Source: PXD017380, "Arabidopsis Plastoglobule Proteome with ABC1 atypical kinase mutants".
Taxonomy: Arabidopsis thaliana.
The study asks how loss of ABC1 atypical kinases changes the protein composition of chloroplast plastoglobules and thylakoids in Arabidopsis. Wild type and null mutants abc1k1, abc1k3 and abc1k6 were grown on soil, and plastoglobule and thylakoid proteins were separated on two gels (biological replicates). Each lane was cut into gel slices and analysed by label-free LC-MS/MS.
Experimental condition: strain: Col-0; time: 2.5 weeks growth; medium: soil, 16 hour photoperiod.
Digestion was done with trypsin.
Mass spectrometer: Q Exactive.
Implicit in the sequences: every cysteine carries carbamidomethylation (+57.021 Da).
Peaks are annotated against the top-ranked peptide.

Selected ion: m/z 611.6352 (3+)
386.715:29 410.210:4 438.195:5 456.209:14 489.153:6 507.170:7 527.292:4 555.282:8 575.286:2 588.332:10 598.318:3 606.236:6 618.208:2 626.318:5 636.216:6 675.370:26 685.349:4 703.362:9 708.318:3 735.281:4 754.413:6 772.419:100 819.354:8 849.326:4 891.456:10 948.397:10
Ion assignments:
588.332  y6
675.370  y7
772.419  y8
386.715  y8++
575.286  b5
819.354  b7
948.397  b8
754.413  y8-H2O
456.209  int(PSGVD)
507.170  int(FDED)
555.282  int(PSGVDV)
Candidate peptides:
1) NVVFDEDEIPSGVDVAK: fairly confident, 90%
PTMs: none
Elemental formula: C80H125N19O30
Monoisotopic mass: 1831.8840 Da
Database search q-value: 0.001
Protein match: Plastocyanin major isoform, chloroplastic (DRT112, P42699)
Position in protein: 106-122
Taxon: Arabidopsis thaliana
Cleavage: one end was not made by the enzyme
Residues the ladder does not order: N1-D5, E6-D7, G12-K17